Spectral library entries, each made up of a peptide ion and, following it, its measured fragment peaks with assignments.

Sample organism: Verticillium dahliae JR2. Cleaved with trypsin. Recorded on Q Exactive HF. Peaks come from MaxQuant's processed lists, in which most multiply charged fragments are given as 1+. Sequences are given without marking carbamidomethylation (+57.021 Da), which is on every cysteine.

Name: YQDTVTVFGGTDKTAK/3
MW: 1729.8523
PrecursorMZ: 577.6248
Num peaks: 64
119.049 5
120.081 40 F immonium
129.102 12 y1-18
130.087 4 y1-17
136.076 100 Y immonium
143.118 4
147.044 7
147.113 7 y1
155.082 4
173.129 14
181.061 3
181.097 29
183.113 4
189.087 3 DT-28 internal
199.071 4 DT-18 internal
201.123 8 y2-17
205.098 3 FG internal
217.082 7 DT internal
218.150 4 y2
219.150 3
244.093 5 QD internal
244.129 3 DK internal
254.150 4
258.076 4
275.103 9 b2-17
284.160 4
292.129 15 b2
298.140 10 DTV-18 internal
299.062 3
301.187 3 y3-18
316.148 5 DTV internal
319.197 6 y3
327.129 4
355.070 8
381.176 6
390.129 3 b3-17
399.187 19
407.157 6 b3
417.199 7 DTVT internal
427.186 3
447.293 8 y4
478.194 4
498.258 5
508.206 4 b4
510.218 8
528.232 3
560.266 4
562.314 4 y5
573.234 2
606.286 3
609.287 2
631.302 3
663.356 2
672.301 3
690.308 4 b6-18
707.328 5
720.388 10 y7
759.411 4
777.410 43 y8
779.391 3
906.466 3 y9-18
924.478 48 y9
1023.547 11 y10
1124.596 11 y11
Chance of being right: 99%

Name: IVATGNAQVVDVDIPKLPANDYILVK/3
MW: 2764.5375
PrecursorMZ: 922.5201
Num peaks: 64
200.103 5 AQ internal
207.113 5
213.160 57 b2
226.155 20 PK internal
235.108 7
246.181 12 y2
273.119 6 TGN internal
284.197 19 b3
288.203 8
330.128 5 DVD internal
339.239 11 IPK internal
344.157 14 ATGN internal
359.265 14 y3
370.171 6
385.247 5 b4
398.164 10 PAND internal
415.191 6
426.199 4
429.196 6 VDVD internal
443.217 5 DVDI internal
453.208 5
472.350 4 y4
526.228 6
528.270 5
542.282 5
552.274 4
554.256 5
625.298 10
635.414 12 y5
642.324 6
674.313 6 PANDYI internal
709.359 5
736.399 9
741.384 5
749.857 6
787.394 7
792.405 6
886.462 5
899.461 11
939.459 5
956.549 5 y17(2+)
1012.544 19
1026.503 7
1032.573 71 y9
1070.104 5 y19(2+)
1125.634 8
1145.658 16 y10
1155.541 4
1224.693 8
1277.684 7
1370.804 100 y12
1483.898 5 y13
1498.707 4
1598.908 14 y14
1697.970 6 y15
1812.997 6 y16
1813.029 4 b18-18
1844.923 7
1912.059 9 y17
2011.150 14 y18
2210.227 11 y20
2381.307 10 y22
2483.342 5
2554.388 7
Chance of being right: 99%

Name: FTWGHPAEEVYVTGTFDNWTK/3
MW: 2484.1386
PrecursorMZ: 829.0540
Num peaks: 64
173.129 4 VT-28 internal
176.107 8
201.124 11 VT internal
221.129 15 a2
233.165 5
235.144 22 VY-28 internal
248.161 14 y2
249.124 10 b2
263.139 12 VY internal
288.134 4 TW internal
298.140 4 PAE internal
301.130 4 NW internal
304.162 3
346.177 4 YVT-18 internal
364.188 3 YVT internal
377.147 4 FDN internal
381.169 4 WGH internal
427.181 8 PAEE internal
434.240 16 y3
504.224 3
526.249 8 y9-18(2+)
531.259 5 y4-17
535.234 4
548.283 26 y4
601.291 13 a5
611.272 3 b5-18
629.283 30 b5
645.298 4 y5-18
646.284 3 y5-17
663.309 24 y5
689.317 3 PAEEVY internal
704.277 4
720.334 4
787.315 3
797.373 4 b7
804.337 3
805.318 6
807.341 9
810.378 28 y6
822.344 3
906.407 9
908.397 5 b8-18
911.427 22 y7
926.416 12 b8
950.431 15 y8-18
968.448 69 y8
1007.470 6
1008.460 3
1027.464 5 a9
1051.480 25 y9-18
1055.458 70 b9
1069.493 83 y9
1126.524 13
1136.512 9 b10-18
1150.548 8 y10-18
1154.525 100 b10
1168.561 16 y10
1170.542 7
1289.599 8 a11
1317.591 49 b11
1331.631 4 y11
1332.607 3
1416.645 4
1417.660 5
Chance of being right: 99%

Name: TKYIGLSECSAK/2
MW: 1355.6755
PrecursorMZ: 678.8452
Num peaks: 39
129.102 100 y1-18
130.087 2 y1-17
136.076 5 Y immonium
147.113 4 y1
185.129 5
186.124 1
195.113 3
212.140 8 b2-18
213.125 2 b2-17
218.150 1 y2
224.743 1
230.150 42 b2
247.145 3
249.160 7
274.155 1
302.152 1
305.181 3 y3
320.160 9
334.176 2 YIG internal
358.175 1
375.202 10 b3-18
377.112 1 SEC internal
393.213 26 b3
405.251 1 KYI internal
433.244 8
465.215 9 y4
471.258 1
478.304 2 a4
506.299 5 b4
547.221 1
563.323 1 b5
594.250 3 y5
681.288 15 y6
794.370 4 y7
833.383 1 y8-18
851.394 42 y8
964.475 28 y9
1109.517 1
1127.540 39 y10
Chance of being right: 99%

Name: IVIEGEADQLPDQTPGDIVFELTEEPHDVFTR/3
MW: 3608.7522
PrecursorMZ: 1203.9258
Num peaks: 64
270.109 14 PGD internal
276.167 6 y2
300.155 6 IEG internal
315.130 6 ADQ internal
326.244 10 b3
341.146 15 PDQ internal
342.203 5 VIE internal
355.196 6
373.134 5 GEAD internal
383.192 11 PGDI internal
399.223 5 VIEG internal
423.236 16 y3
424.181 11
429.197 6 IEGE internal
442.194 20 PDQT internal
455.287 6 b4
482.262 10 PGDIV internal
484.168 5
502.178 5
522.304 24 y4
528.267 11
596.251 7
599.303 9
614.276 5
615.264 6
630.237 5
637.332 9 y5
641.353 11 b6
711.291 9
712.400 9
725.311 9
743.321 13
758.373 7
774.388 5 y6
806.364 7
824.378 12
827.414 14 b8
838.392 5
842.395 6
844.447 8
856.406 11
871.443 100 y7
923.449 10
937.460 10 b9-18
955.471 29 b9
982.472 5 y8-18
1000.484 35 y8
1068.556 24 b10
1129.526 21 y9
1230.575 47 y10
1312.637 5
1343.657 31 y11
1472.703 23 y12
1619.767 46 y13
1718.839 23 y14
1831.935 7 y15
1832.918 10
2101.003 56
2101.024 32 y18
2202.073 10 y19
2313.094 5 y20-17
2524.197 8 y22-18
2542.199 66 y22
2655.281 10 y23
Chance of being right: 99%